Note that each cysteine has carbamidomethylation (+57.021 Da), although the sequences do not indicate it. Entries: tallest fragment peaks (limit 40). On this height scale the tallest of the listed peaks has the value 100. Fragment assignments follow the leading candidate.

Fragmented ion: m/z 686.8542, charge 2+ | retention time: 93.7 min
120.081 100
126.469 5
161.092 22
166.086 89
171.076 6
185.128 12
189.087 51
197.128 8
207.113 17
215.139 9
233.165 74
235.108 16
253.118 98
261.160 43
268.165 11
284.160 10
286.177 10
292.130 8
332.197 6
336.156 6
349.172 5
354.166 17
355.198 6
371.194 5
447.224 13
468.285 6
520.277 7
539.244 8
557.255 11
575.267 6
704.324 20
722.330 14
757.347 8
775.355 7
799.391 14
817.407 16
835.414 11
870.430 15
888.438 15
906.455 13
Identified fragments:
166.086	y1+ +F
253.118	y2+ +S
354.166	y3+ +T
261.160	b2+ +LF
332.197	b3+ +A
447.224	b4+ +D
722.330	b7+ +SST
835.414	b8+ +I
906.455	b9+ +A
235.108	y2-H2O+
336.156	y3-H2O+
520.277	y5-H2O+
704.324	b7-H2O+
817.407	b8-H2O+
888.438	b9-H2O+
233.165	a2+
161.092	internal ST-CO
171.076	internal ST-H2O
185.128	internal IA
189.087	internal ST
197.128	internal TI-H2O
215.139	internal TI
268.165	internal TIA-H2O
286.177	internal TIA
120.081	Imm-F
Top candidate: LFADSSTIALTSF
Probability correct: 0.99
Modified residues: none; Elemental formula: C63H97N13O21; Calculated monoisotopic mass: 1371.6922 Da; Precursor mass error: +1.2 ppm; Cleavages seen: 9 of 12; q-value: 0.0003; Protein match: Adenylyl-sulfate kinase (SMACR_08456, A0A8S8ZC33); Residues: 91-103; Observed mass: 1371.694 Da; Termini: one end was not made by the enzyme

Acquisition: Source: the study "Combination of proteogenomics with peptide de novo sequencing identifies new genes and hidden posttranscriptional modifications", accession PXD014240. Derived from Sordaria macrospora. Experimental condition: strain: R19027 (wild type); genotype: wild type; genome: PRJNA391581; material: mycelium; time: 7 days; medium: BMM liquid medium; method: trypsin digestion, pH 8. The protease here was trypsin.